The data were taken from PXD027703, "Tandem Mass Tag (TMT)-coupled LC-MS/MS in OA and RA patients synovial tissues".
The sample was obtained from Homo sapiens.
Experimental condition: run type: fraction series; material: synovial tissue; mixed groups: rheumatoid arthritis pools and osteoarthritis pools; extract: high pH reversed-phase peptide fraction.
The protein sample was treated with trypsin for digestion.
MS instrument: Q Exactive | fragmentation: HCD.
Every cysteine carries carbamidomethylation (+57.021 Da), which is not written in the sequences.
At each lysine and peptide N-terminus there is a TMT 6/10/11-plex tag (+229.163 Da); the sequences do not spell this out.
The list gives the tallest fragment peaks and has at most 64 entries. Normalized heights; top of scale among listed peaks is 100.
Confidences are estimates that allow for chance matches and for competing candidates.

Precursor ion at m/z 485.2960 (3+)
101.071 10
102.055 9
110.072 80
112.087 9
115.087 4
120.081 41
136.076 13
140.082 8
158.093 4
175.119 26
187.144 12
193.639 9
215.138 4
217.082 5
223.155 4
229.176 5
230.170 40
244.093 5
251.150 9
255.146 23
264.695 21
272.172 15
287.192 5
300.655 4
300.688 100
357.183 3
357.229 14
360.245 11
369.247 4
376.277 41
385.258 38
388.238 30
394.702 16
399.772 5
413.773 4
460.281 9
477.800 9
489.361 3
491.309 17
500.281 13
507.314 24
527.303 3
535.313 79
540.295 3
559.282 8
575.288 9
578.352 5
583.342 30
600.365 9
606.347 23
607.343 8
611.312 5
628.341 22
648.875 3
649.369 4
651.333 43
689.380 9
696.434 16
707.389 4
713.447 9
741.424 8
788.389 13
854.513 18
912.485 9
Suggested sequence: RVDLIQDLPR, probability 99%
Mods: only the fixed ones
Chemical formula: C61[13C]4H113N18[15N]O18
Precursor mass error: +3.2 ppm
Bonds covered: 8 of 9
From protein: Titin (TTN, Q8WZ42)
Interpreted peaks: 300.688: b(3)^2; 535.313: b(7)^2; 230.170: cleaved tag; 385.258: y(3); 583.342: b(3)-NH3; 175.119: y(1); 255.146: y(2)-NH3; 628.341: y(5); 854.513: y(7); 696.434: b(4)-NH3; 272.172: y(2); 357.229: b(4)^2; 500.281: y(4); 101.071: imm. Q; 193.639: b(1)^2; 477.800: b(6)^2; 112.087: imm. R-NH3; 713.447: b(4); 600.365: b(3); 741.424: y(6); 611.312: y(5)-NH3; 244.093: internal-QD; 413.773: b(5)^2; 158.093: y(1)-NH3